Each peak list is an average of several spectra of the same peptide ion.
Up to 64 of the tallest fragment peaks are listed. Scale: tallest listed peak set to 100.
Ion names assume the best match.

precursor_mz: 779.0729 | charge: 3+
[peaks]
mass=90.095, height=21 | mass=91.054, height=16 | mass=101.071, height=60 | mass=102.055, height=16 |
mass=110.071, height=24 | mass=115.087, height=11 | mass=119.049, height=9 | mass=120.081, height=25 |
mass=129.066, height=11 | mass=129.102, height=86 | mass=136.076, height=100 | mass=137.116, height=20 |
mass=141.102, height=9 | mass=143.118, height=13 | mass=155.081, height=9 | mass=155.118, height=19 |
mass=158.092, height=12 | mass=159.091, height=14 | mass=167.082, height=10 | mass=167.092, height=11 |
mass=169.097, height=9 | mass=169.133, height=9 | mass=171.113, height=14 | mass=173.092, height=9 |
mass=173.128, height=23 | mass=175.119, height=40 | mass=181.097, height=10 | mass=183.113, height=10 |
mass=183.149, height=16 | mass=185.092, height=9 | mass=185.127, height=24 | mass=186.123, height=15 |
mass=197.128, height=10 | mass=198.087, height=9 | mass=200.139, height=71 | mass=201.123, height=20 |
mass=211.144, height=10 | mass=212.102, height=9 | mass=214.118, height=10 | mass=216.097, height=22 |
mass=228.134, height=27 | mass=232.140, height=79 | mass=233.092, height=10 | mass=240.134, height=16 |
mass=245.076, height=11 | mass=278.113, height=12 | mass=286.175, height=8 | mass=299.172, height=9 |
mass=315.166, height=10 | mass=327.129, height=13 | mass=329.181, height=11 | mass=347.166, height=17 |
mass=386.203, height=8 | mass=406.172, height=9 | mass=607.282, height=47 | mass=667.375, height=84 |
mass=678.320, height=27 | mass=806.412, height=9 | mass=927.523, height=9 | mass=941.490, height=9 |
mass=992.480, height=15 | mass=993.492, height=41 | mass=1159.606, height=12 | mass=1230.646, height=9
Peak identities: y1 (175.12), y2 (232.14), y3 (347.17), y5 (607.28), y6 (678.32), y7 (806.41), y9 (992.48), b2 (278.11), b3 (406.17), b9 (1159.61), b10 (1230.65), y1-NH3 (158.09), internal GEK (315.17), internal EKA (329.18), internal GEKA (386.20), immonium Q (101.07), immonium E (102.06), immonium Y (136.08)
Best hit: YNQLIRIEEALGEKAPYN[+0.9840]GR
Confidence: secure
Modifications: deamidation on N18
Explained intensity: 37%
Cleavages seen: 11 of 19

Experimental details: Sample source (organism): Escherichia coli. Peptide fragmentation: HCD.